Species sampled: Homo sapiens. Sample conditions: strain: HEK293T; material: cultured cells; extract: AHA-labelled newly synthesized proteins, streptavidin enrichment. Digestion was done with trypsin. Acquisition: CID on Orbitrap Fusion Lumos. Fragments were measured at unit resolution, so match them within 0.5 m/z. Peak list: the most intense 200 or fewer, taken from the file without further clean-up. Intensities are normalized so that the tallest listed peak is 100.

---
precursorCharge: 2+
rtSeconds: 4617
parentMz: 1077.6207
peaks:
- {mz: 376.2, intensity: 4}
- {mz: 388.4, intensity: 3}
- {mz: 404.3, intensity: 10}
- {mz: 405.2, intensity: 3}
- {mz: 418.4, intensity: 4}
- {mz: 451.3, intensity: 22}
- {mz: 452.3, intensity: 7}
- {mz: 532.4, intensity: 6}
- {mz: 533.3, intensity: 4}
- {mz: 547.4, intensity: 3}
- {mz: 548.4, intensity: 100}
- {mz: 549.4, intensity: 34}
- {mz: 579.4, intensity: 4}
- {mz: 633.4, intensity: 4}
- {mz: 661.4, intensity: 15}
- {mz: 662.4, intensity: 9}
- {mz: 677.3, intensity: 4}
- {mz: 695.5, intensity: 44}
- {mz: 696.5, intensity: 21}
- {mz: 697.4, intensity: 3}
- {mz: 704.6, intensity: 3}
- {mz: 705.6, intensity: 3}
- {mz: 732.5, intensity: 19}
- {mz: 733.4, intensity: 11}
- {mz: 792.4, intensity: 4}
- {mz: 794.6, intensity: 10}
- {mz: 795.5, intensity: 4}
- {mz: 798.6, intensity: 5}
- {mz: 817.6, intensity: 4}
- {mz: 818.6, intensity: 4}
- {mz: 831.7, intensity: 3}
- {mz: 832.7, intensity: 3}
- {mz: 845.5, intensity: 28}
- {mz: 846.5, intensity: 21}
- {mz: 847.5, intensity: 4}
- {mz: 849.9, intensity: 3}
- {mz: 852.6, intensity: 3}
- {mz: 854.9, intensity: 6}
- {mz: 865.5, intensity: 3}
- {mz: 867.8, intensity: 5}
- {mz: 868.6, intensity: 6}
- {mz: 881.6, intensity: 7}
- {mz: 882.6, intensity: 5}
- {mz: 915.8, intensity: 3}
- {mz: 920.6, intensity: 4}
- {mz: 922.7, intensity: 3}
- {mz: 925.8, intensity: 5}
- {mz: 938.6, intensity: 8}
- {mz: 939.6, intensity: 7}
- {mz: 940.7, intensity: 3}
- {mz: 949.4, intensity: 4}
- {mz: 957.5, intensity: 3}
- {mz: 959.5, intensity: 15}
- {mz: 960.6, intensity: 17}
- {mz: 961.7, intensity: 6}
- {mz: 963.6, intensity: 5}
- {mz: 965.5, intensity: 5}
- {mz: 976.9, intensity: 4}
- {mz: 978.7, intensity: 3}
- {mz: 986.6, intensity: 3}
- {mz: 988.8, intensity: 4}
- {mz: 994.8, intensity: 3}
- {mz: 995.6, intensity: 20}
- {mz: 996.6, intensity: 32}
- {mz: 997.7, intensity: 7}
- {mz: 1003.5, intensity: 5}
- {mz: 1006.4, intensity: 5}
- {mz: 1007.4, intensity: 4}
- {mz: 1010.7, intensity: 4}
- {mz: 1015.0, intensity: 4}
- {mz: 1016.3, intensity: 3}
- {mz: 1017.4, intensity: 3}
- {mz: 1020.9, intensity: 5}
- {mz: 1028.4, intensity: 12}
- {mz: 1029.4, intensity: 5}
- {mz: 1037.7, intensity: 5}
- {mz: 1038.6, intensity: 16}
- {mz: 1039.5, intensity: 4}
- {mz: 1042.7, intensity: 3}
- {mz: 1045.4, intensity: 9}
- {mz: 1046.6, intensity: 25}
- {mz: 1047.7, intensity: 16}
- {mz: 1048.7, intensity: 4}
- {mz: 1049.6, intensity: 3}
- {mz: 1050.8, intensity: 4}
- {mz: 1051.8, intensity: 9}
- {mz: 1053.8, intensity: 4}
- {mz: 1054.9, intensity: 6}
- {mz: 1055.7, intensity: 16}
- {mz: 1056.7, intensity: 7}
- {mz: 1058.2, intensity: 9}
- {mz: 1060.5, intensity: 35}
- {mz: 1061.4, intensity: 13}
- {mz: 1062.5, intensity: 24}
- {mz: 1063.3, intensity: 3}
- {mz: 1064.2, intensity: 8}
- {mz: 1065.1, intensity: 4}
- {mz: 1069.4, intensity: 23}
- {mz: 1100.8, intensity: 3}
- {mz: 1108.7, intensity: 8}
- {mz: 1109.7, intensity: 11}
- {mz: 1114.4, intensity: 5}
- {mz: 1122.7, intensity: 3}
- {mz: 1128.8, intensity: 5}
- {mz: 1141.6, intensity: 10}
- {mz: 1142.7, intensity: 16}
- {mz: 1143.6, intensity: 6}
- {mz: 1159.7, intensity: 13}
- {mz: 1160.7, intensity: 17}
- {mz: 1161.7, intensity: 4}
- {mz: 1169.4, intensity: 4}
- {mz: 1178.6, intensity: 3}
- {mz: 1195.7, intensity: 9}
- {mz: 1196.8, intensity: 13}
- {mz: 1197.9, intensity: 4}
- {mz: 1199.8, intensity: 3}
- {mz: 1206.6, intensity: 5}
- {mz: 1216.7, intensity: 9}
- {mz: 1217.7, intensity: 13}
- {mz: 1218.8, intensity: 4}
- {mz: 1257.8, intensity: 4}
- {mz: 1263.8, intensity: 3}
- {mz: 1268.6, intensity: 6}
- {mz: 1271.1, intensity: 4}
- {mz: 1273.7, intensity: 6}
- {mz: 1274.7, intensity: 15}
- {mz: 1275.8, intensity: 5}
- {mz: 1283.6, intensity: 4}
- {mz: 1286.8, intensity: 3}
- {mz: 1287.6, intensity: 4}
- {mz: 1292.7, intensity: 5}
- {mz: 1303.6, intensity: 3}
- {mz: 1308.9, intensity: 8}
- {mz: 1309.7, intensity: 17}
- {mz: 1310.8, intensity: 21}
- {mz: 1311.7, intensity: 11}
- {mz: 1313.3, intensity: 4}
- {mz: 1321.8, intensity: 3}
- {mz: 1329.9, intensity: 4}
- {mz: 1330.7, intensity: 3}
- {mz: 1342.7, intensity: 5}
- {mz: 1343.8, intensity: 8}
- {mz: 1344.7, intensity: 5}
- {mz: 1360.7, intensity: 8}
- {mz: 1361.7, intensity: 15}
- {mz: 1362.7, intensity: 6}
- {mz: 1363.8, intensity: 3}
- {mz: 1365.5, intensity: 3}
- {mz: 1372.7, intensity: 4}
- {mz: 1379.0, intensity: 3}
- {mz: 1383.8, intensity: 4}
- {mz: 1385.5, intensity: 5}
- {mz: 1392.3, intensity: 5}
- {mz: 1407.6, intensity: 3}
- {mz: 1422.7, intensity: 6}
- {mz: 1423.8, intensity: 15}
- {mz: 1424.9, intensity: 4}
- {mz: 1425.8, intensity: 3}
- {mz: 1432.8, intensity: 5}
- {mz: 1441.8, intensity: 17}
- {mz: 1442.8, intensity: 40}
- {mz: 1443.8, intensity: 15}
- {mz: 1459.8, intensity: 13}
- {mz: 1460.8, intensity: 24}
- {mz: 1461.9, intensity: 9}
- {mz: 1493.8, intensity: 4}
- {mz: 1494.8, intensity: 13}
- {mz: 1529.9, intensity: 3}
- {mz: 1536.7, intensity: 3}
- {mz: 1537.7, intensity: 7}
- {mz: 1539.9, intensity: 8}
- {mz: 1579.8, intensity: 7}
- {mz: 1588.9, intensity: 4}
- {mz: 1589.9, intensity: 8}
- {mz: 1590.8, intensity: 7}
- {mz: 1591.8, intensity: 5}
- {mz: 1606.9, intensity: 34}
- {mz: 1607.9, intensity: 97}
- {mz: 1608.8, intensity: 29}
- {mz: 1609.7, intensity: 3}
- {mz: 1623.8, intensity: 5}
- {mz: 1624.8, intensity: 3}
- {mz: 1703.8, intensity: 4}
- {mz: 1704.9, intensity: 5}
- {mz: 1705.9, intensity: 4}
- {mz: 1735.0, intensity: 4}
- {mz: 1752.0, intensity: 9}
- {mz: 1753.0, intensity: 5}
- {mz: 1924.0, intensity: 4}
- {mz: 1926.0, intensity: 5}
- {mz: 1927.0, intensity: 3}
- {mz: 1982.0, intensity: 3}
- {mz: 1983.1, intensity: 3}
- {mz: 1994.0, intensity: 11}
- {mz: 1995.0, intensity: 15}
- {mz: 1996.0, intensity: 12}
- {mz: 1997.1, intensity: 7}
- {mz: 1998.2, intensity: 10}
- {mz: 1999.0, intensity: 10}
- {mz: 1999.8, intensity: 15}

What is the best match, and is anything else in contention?
(+304.21)-VQEAINSLGGSVFPK(+304.21) [confident]

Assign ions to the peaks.
376.2 a1+, 404.3 b1+, 405.2 b1+ M+1, 451.3 y1+, 452.3 y1+ M+1, 532.4 b2+, 548.4 y2+, 549.4 y2+ M+1, 633.4 a3+, 661.4 b3+, 695.5 y3+, 696.5 y3+ M+1, 732.5 b4+, 733.4 b4+ M+1, 794.6 y4+, 795.5 y4+ M+1, 817.6 a5+, 845.5 b5+, 881.6 y5+, 882.6 y5+ M+1, 920.6 y6-H2O+, 938.6 y6+, 959.5 b6+, 995.6 y7+, 1046.6 b7+, 1047.7 b7+ M+1, 1108.7 y8+, 1141.6 b8-H2O+, 1142.7 b8-NH3+, 1143.6 b8-NH3+ M+1, 1159.7 b8+, 1178.6 y9-NH3+, 1195.7 y9+, 1216.7 b9+, 1273.7 b10+, 1292.7 y10-NH3+, 1309.7 y10+, 1342.7 b11-H2O+, 1360.7 b11+, 1441.8 b12-H2O+, 1442.8 b12-NH3+, 1443.8 b12-NH3+ M+1, 1459.8 b12+, 1493.8 y12+, 1588.9 b13-H2O+, 1589.9 b13-NH3+, 1590.8 b13-NH3+ M+1, 1606.9 b13+

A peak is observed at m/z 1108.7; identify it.
m/z 1108.7 corresponds to y8+, i.e. the last 8 residues (LGGSVFPK), charge 1+.

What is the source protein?
Translation initiation factor eIF2 assembly protein (CDC123, O75794), residues 90 to 104.

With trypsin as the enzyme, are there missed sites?
The peptide contains none.